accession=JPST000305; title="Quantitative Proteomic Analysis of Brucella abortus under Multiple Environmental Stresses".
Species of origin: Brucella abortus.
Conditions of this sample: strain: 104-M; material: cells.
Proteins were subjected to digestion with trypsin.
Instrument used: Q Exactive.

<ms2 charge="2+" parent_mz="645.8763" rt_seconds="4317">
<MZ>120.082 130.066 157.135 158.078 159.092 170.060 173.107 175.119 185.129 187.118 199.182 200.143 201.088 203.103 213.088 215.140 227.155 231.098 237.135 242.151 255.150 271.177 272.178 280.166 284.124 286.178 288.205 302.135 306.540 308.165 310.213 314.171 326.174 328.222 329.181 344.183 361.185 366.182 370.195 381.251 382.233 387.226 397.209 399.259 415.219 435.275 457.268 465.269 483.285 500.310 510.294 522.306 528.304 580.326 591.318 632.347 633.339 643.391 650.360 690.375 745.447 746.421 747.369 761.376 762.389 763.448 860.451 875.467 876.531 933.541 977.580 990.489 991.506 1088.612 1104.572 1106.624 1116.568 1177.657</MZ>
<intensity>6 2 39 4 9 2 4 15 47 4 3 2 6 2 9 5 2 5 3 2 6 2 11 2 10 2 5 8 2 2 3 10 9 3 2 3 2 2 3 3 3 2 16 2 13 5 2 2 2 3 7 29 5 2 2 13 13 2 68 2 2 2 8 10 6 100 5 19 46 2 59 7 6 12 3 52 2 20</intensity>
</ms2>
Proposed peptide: LAETLIQSFLR
Chance of being right: 99%
Mods: none | Molecular formula: C59H99N15O17 | Backbone bonds with an ion: 10 of 10 | Organism: Brucella abortus | Neutral mass: 1289.738 Da
Fragment ions: {"imm F": 120.08, "a2": 157.14, "y1": 175.12, "b2": 185.13, "int AE": 201.09, "int ET-CO": 203.10, "int ET-H2O": 213.09, "int TL": 215.14, "int ET": 231.10, "int IQ": 242.15, "y2-NH3": 271.18, "int AET-H2O": 284.12, "a3": 286.18, "y2": 288.21, "int AET": 302.14, "int TLI-H2O": 310.21, "b3": 314.17, "int ETL-H2O": 326.17, "int TLI": 328.22, "int IQS": 329.18, "int ETL": 344.18, "y6 2+": 382.23, "a4": 387.23, "b4-H2O": 397.21, "b4": 415.22, "y3": 435.28, "int ETLI": 457.27, "a5": 500.31, "b5-H2O": 510.29, "y4": 522.31, "b5": 528.30, "y10-H2O 2+": 580.33, "y5-H2O": 632.35, "y5-NH3": 633.34, "y5": 650.36, "y6-NH3": 746.42, "y6": 763.45, "y7": 876.53, "y8": 977.58, "y9-H2O": 1088.61, "y9": 1106.62, "y10": 1177.66}